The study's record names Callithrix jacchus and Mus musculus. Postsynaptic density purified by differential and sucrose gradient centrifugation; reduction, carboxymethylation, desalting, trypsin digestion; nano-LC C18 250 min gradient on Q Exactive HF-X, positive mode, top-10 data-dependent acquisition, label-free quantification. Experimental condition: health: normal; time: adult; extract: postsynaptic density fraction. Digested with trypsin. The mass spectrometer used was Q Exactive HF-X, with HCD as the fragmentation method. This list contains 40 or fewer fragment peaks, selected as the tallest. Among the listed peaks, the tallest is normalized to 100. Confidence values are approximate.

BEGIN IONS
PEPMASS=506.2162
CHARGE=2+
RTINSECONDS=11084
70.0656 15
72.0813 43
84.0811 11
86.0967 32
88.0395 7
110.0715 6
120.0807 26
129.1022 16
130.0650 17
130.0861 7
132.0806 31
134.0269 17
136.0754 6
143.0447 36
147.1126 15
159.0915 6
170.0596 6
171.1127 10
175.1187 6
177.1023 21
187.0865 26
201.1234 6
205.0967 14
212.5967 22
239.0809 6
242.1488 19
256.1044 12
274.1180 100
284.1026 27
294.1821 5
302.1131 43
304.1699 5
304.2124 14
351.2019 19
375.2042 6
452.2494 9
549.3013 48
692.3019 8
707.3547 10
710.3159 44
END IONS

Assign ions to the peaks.
imm(P) 70.07
imm(K-NH3) 84.08
a1 88.04
imm(F) 120.08
y1-H2O 129.10
y1-NH3 130.09
y1 147.11
imm(W) 159.09
int. GF-CO 177.10
int. GF 205.10
a2 274.12
b2-H2O 284.10
y2 294.18
b2 302.11
y3 351.20
y4 452.25
y5 549.30
y6-H2O 692.30
y6 710.32

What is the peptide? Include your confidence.
1) DWC(cm)PTGFK 0.99

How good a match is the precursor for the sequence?
From the calculated m/z, 506.2157, an error of +1.1 ppm follows.

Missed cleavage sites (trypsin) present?
None present.

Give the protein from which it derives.
Tubulin alpha chain-like 3 (Tubal3, Q3UX10, Mus musculus), residues 352 to 359; the same sequence is also encoded elsewhere (other genes: 17).

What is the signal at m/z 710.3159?
The peak at m/z 710.3159 belongs to y6, i.e. the last 6 residues (CPTGFK), charge 1+.